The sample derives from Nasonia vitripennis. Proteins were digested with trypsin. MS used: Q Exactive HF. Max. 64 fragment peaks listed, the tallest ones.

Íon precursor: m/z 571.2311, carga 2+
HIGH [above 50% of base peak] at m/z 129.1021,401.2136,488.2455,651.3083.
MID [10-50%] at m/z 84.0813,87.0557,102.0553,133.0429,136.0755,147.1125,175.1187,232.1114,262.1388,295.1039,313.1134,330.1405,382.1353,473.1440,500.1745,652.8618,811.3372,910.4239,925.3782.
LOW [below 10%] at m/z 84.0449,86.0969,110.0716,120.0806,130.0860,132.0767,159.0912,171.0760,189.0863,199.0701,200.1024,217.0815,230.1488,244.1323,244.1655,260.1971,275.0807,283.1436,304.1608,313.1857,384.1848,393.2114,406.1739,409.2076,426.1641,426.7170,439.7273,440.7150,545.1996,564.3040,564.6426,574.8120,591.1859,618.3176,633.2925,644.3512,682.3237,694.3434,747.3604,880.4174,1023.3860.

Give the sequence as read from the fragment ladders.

Precursor (2+) at m/z 571.2311: neutral mass 1140.448 Da.

Reading from the C-terminal end, the y series starts at water plus a proton (19.018):
y1 175.1187: +156.1009 = R
y2 304.1608: +129.0421 = E
y3 401.2136: +97.0528 = P
y4 488.2455: +87.0319 = S
y5 651.3083: +163.0628 = Y
y6 811.3372: +160.0289 = C(+57.02)
y7 925.3782: +114.0410 = N
Spacing between the final y ion and MH+: 216.08 = possibly D + T, or E + S

What the steps support is [gap 216.08]NC(+57.02)YSPER; they leave the rest open.

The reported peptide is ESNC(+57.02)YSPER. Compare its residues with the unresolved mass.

216.08: ES, 216.075 by calculation
Total: 1140.451 Da calculated, 1140.448 Da from the precursor.

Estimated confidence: 99%
Marked peaks: E-H2O immonium (84.0449) | N immonium (87.0557) | a1 (102.0553) | C(cam) immonium (133.0429) | Y immonium (136.0755) | y1 (175.1187) | a2 (189.0863) | b2-H2O (199.0701) | b2 (217.0815) | int(NC(+57.02)) (275.0807) | y2 (304.1608) | b3-H2O (313.1134) | y3-NH3 (384.1848) | y3 (401.2136) | y6^2 (406.1739) | b4-H2O (473.1440) | y4 (488.2455) | y5-H2O (633.2925) | y5 (651.3083) | y6 (811.3372) | y7 (925.3782)